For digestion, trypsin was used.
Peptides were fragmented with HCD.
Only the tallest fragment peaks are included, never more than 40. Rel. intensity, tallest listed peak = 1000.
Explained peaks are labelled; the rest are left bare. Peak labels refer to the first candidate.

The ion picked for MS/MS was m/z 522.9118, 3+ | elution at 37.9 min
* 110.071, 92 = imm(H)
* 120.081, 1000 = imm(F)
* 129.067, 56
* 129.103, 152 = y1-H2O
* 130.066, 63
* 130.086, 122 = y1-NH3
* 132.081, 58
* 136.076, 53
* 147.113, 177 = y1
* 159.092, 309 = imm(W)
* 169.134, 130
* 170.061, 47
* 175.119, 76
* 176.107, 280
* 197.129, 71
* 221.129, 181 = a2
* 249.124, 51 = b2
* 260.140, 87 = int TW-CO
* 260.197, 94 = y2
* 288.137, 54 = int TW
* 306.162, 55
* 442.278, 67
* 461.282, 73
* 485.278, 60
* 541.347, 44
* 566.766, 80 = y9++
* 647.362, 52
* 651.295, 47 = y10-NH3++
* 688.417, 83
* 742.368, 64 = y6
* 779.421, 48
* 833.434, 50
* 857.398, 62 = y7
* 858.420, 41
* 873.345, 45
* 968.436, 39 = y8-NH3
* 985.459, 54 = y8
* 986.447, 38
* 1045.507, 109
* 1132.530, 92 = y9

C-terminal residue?
Lysine, i.e. K.

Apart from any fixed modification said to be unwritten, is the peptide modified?
No, there is none to report.

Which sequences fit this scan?
FTWFQDHESEIK
ID confidence: near certain, 99%

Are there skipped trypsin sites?
No site was missed.